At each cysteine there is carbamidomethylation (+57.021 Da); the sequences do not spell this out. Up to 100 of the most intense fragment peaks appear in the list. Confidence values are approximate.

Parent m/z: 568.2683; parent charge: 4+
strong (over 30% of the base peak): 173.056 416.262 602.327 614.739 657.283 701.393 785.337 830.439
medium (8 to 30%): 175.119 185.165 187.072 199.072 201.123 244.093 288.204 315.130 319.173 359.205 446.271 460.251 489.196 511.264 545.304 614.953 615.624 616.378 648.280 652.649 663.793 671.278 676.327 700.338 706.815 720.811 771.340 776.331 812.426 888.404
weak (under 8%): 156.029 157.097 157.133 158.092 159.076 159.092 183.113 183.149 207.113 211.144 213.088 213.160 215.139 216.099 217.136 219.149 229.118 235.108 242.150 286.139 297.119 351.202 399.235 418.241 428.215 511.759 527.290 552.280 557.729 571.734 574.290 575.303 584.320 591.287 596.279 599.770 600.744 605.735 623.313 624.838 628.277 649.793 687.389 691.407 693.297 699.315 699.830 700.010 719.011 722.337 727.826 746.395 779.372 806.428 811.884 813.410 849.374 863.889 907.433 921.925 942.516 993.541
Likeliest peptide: unassigned
Neutral mass: 2269.044 Da

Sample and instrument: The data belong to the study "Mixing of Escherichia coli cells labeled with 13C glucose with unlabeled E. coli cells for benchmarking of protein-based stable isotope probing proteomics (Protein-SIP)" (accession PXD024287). Sample from Escherichia coli. The sample: strain: K-12; material: cell pellet; medium: M9 minimal medium with glucose. Cleaved with trypsin. Run on Q Exactive Plus, fragmented with HCD.